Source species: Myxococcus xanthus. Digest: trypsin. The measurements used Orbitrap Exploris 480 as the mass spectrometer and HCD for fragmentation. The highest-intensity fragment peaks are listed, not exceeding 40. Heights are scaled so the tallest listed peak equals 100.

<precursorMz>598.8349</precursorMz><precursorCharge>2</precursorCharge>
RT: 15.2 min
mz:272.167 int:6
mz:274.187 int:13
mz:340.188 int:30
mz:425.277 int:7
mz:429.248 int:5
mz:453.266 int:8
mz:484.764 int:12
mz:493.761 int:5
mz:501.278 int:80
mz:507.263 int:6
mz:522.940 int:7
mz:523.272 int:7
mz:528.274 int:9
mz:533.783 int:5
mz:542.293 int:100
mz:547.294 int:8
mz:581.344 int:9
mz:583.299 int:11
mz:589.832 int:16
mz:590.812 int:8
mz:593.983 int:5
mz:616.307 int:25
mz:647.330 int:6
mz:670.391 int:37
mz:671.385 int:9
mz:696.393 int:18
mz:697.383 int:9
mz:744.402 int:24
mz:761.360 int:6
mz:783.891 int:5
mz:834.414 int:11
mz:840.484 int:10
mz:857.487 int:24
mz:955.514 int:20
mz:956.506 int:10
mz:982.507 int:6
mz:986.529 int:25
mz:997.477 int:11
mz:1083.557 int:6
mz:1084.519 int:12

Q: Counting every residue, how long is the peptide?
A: 10 amino acid residues.

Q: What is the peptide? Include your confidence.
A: LPELKDPTQR (prob. 99%)

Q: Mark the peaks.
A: y9 2+ 542.29, y4 501.28, b3 340.19, y5 616.31, y8 986.53, y7 857.49, y6 744.40, b6 696.39, precursor-H2O 2+ 589.83, y8-H2O 2+ 484.76, y9-NH3 2+ 533.78, y7 2+ 429.25